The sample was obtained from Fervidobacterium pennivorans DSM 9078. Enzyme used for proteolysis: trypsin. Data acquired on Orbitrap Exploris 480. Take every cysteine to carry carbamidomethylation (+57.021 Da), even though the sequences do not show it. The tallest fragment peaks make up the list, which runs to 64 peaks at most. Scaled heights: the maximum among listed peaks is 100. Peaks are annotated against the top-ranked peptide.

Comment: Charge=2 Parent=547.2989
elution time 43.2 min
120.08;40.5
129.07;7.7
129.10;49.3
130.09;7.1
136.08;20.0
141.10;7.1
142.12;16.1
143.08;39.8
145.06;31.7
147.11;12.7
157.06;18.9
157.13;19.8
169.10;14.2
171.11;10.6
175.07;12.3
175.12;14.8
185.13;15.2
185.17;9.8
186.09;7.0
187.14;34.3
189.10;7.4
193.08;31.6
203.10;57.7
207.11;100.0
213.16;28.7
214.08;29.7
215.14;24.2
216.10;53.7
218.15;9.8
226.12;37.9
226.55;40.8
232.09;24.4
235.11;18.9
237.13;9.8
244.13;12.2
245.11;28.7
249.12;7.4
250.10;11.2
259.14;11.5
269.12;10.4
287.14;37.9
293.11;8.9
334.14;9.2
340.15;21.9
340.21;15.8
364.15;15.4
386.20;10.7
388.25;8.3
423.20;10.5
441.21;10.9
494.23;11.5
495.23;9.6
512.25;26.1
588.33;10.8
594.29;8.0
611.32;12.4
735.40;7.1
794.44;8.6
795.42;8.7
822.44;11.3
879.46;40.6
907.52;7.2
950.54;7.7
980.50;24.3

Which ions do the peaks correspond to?
129.10: y1-H2O
879.46: y9
120.08: imm F
187.14: a2
980.50: y10
215.14: b2
147.11: y1
588.33: y6
218.15: y2
388.25: y4
130.09: y1-NH3
735.40: y7

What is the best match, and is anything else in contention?
ITGSFAEAVAK
Certainty: 0.99

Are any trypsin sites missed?
No site was missed.

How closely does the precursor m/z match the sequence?
Calc. m/z 547.2980, error +1.6 ppm.